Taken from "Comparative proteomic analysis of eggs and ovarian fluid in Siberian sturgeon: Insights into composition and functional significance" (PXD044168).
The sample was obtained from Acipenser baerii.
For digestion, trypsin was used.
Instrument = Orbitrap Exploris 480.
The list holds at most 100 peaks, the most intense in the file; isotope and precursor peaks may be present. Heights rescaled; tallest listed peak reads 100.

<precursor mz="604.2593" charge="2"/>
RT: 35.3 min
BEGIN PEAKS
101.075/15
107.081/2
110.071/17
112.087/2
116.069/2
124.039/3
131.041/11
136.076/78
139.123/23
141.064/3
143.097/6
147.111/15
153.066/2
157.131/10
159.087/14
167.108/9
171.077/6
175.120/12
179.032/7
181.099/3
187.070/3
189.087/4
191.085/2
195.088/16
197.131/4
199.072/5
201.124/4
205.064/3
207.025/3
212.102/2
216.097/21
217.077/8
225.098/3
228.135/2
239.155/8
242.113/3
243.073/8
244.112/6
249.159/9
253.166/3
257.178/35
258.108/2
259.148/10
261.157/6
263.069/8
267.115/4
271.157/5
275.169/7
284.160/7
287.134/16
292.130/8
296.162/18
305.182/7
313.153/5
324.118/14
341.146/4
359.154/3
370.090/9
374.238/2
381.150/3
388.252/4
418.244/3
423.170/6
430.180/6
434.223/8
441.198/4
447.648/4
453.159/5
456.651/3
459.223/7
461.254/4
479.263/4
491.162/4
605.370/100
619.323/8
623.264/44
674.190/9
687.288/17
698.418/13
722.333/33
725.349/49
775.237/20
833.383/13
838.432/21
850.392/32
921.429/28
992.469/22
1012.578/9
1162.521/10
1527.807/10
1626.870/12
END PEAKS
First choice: GC[Methylthio]YIYQEGTK [very strong]
Modified residues: methylthio (MMTS) blocking on C2
Matched intensity: 19%
Stretches of unproven order: G1-C2, Y5-Q6, G8-T9
Fragment assignments: 136.076 is imm(Y); 147.111 is y1; 179.032 is a2; 207.025 is b2; 305.182 is y3; 370.090 is b3; 434.223 is y4; 725.349 is y6; 838.432 is y7
Another precursor seems to contribute: TNAAQVGIEC[Methylthio]R, 2+, precursor 604.28. Ions: 175.120 is y1; 216.097 is b2; 287.134 is b3; 324.118 is y2; 453.159 is y3; 623.264 is y5; 722.333 is y6; 850.392 is y7; 921.429 is y8; 992.469 is y9